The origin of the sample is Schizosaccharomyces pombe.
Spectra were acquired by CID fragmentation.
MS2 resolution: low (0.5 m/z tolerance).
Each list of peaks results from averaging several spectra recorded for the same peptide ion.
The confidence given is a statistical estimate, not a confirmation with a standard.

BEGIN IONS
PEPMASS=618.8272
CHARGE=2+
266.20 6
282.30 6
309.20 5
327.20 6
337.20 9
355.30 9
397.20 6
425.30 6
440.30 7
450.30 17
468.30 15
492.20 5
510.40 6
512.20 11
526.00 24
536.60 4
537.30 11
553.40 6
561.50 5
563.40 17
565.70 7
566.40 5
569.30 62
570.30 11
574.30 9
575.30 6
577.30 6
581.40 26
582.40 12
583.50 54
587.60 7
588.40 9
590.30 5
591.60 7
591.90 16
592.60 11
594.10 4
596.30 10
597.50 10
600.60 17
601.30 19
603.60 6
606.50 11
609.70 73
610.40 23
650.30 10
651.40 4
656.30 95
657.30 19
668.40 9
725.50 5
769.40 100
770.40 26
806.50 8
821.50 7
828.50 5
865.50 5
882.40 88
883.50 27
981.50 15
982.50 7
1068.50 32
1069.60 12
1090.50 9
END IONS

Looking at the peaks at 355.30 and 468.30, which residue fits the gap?
With a residue mass of 113.08, leucine or isoleucine (L/I) matches the gap of 113.00.

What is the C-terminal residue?
K, that is, lysine.

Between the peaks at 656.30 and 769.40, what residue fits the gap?
Spacing 113.10 -> leucine or isoleucine (L/I), residue mass 113.08.

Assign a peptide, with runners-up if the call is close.
APSVLLSGSYDK, 99%

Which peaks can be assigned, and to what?
m/z 425.30: y3
m/z 512.20: y4
m/z 569.30: y5
m/z 656.30: y6
m/z 769.40: y7
m/z 882.40: y8
m/z 981.50: y9
m/z 1068.50: y10
m/z 583.50: y11(2+)
m/z 355.30: b4
m/z 468.30: b5
m/z 581.40: b6
m/z 668.40: b7
m/z 725.50: b8
m/z 1090.50: b11
m/z 865.50: y8-17
m/z 337.20: b4-18
m/z 450.30: b5-18
m/z 563.40: b6-18
m/z 327.20: a4
m/z 440.30: a5
m/z 553.40: a6
m/z 609.70: parent-18(2+)
m/z 570.30: y5+i
m/z 582.40: b6+i
m/z 657.30: y6+i
m/z 770.40: y7+i
m/z 883.50: y8+i
m/z 982.50: y9+i
m/z 1069.60: y10+i

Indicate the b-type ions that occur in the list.
b4, b5, b6, b7, b8 and b11.

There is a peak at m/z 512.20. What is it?
m/z 512.20 is identified as y4, representing the last 4 residues (SYDK), charge 1+.

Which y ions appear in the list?
y3, y4, y5, y6, y7, y8, y9, y10 and y11.